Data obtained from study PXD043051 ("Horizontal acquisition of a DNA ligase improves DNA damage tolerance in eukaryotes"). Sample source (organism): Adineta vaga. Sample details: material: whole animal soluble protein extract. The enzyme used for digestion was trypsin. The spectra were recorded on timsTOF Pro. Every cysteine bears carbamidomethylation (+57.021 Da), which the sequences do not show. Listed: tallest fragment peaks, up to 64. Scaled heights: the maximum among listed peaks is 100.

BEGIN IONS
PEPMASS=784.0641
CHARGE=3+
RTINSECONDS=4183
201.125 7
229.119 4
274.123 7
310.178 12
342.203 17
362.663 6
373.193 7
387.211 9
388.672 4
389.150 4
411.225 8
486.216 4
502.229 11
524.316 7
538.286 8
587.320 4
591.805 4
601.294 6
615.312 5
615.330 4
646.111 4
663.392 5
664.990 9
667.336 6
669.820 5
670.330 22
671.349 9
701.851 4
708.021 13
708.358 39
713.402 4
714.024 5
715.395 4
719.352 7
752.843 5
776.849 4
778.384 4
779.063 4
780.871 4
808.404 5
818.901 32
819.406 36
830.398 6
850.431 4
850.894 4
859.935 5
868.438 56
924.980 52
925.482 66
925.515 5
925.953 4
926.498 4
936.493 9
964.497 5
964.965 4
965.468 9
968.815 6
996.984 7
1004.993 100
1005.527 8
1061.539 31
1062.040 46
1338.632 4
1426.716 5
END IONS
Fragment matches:
- 310.178: y2 +YK
- 538.286: y4 +DL
- 667.336: y5 +E
- 830.398: y6 +Y
- 601.294: y9 2+ +KNE
- 1338.632: y10 +H
- 669.820: y10 2+
- 719.352: y11 2+ +V
- 818.901: y13 2+ +AQ
- 868.438: y14 2+ +V
- 924.980: y15 2+ +I
- 1004.993: y16 2+ +C
- 670.330: y16 3+
- 1061.539: y17 2+ +I
- 229.119: b2 +DL
- 342.203: b3 +I
- 502.229: b4 +C
- 615.312: b5 +I
- 859.935: y14-NH3 2+
- 201.125: a2
- 587.320: a5
- 778.384: prec-NH3 3+
- 274.123: int IC
- 373.193: int CIV
- 819.406: y13 2+ isotope
- 925.482: y15 2+ isotope
- 1062.040: y17 2+ isotope
Call: DLICIVAQVHKNEYEDLYK
Estimated confidence: 0.99
Modified residues: only the fixed ones; Chemical formula: C105H164N26O33S; Calculated mass: 2349.1675 Da; Error: +1.3 ppm; Bonds covered: 12 of 18; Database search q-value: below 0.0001; Precursor neutral mass: 2349.170 Da